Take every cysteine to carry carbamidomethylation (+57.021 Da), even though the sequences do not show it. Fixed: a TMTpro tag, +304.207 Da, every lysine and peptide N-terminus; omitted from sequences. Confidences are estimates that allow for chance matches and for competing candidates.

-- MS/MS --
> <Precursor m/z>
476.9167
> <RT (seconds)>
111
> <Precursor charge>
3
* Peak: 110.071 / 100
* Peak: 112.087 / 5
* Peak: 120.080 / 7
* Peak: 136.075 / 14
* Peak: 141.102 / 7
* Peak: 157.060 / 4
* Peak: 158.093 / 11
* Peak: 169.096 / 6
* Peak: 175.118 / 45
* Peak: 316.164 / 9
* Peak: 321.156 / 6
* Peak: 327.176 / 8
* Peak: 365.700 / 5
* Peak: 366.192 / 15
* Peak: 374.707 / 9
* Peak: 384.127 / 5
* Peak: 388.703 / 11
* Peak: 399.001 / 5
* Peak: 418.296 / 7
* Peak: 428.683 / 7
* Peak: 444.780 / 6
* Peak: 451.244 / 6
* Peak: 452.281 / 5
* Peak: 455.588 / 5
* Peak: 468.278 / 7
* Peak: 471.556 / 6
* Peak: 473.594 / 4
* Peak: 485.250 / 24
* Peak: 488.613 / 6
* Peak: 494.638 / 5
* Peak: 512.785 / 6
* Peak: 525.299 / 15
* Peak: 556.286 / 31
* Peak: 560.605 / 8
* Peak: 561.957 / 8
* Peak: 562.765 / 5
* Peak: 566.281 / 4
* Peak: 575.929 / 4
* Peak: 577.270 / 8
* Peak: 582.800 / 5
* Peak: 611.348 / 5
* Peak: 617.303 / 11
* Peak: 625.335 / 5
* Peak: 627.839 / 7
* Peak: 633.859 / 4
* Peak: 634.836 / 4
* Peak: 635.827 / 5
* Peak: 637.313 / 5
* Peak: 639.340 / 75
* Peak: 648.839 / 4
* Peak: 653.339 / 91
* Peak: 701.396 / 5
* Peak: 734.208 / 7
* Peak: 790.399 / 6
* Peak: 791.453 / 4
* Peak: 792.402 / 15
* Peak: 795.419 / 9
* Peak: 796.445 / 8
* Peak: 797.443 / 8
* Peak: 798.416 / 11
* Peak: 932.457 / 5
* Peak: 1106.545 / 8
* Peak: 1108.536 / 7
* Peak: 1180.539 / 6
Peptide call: YGNHPAFYR, confident, 99%
Modified residues: only the fixed ones; Calculated monoisotopic mass: 1427.7271 Da; Precursor mass error: +0.8 ppm; Share of listed intensity explained: 63%; Cleavages seen: 7 of 8; Protein's organism: Homo sapiens; Observed mass: 1427.728 Da; Residues the ladder does not order: F7-Y8
Fragment ions:
m/z 110.07: H immonium
m/z 112.09: R-NH3 immonium
m/z 120.08: F immonium
m/z 136.08: Y immonium
m/z 141.10: internal PA-CO
m/z 158.09: y1-NH3
m/z 169.10: internal PA
m/z 175.12: y1
m/z 316.16: internal PAF
m/z 321.16: y2-NH3
m/z 327.18: y5^2
m/z 388.70: b4^2
m/z 468.28: b1
m/z 485.25: y3
m/z 525.30: b2
m/z 556.29: y4
m/z 611.35: a3
m/z 639.34: b3
m/z 653.34: y5
m/z 790.40: y6

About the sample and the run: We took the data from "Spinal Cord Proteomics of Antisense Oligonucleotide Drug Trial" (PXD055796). The material is from Homo sapiens. Experimental condition: run type: fraction series; material: spinal cord tissue; extract: high-pH reversed-phase peptide fraction; fraction: 86. The digesting enzyme was trypsin. Which instrument and fragmentation? Orbitrap Astral and HCD.